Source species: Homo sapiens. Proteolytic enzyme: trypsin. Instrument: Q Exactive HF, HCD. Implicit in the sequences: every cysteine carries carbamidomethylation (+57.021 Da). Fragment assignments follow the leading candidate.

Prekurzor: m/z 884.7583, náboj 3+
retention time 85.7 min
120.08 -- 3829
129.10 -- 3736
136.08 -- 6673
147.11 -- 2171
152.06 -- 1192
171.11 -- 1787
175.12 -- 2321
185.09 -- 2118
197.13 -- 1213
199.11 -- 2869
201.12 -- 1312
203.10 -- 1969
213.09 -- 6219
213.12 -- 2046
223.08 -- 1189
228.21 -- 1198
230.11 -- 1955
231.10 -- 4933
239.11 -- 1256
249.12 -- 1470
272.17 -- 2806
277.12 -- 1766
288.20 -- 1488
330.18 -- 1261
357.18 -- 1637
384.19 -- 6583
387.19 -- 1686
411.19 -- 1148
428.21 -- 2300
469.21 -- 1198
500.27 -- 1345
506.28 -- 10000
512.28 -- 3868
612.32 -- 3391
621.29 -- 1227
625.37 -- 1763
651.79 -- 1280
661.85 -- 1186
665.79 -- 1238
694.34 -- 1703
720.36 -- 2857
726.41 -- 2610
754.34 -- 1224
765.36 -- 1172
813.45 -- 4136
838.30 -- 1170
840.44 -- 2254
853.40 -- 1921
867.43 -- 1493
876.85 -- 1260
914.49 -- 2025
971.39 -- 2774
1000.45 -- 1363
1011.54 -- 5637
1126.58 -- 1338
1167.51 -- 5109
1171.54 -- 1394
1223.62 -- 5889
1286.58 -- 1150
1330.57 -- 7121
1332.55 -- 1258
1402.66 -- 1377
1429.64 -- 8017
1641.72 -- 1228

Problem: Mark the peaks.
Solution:
m/z 230.11: y2 +PN
m/z 384.19: y4 +PG
m/z 512.28: y5 +K
m/z 625.37: y6 +I
m/z 726.41: y7 +T
m/z 813.45: y8 +S
m/z 914.49: y9 +T
m/z 1011.54: y10 +P
m/z 506.28: y10++
m/z 1126.58: y11 +D
m/z 1223.62: y12 +P
m/z 612.32: y12++
m/z 661.85: y13++ +V
m/z 231.10: b2 +TE
m/z 971.39: b9
m/z 1167.51: b11 +PV
m/z 1330.57: b12 +Y
m/z 665.79: b12++
m/z 1429.64: b13 +V
m/z 1641.72: b15 +PD
m/z 213.09: b2-H2O
m/z 203.10: a2
m/z 171.11: int. PT-CO
m/z 185.09: int. SP
m/z 197.13: int. PV
m/z 199.11: int. PT
m/z 387.19: int. PTST
m/z 411.19: int. PDPT
m/z 500.27: int. PTSTI
m/z 754.34: int. PHCPVY
m/z 136.08: imm Y

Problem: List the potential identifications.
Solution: TETSASPHCPVYVPDPTSTIKPGPN (99%)

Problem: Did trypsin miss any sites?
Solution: No.